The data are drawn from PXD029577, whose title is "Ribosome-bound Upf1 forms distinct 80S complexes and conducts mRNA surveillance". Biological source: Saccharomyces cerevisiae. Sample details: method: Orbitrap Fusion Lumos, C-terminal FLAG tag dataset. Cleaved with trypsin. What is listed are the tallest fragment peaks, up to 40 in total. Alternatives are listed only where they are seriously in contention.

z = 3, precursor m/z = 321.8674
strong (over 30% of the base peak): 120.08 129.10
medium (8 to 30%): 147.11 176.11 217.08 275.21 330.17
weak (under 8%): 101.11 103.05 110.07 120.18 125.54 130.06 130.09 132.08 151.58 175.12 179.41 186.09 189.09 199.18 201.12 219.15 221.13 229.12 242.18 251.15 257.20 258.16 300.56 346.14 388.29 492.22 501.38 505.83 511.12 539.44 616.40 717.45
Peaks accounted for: 101.11 immonium K, 120.08 immonium F, 129.10 y1-H2O, 130.09 y1-NH3, 147.11 y1, 189.09 TD-CO internal, 201.12 DI-CO internal, 217.08 TD internal, 219.15 a2, 229.12 DI internal, 242.18 IK internal, 257.20 y2-H2O, 275.21 y2, 330.17 TDI internal, 388.29 y3, 501.38 y4, 616.40 y5, 717.45 y6
Proposed sequence: VFTDIIKK
How sure: almost certain, 99%
Next best: none
Modified residues: none
Calculated mass: 962.5801 Da
Bonds covered: 6 of 7
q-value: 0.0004
Protein's organism: Saccharomyces cerevisiae
Observed mass: 962.580 Da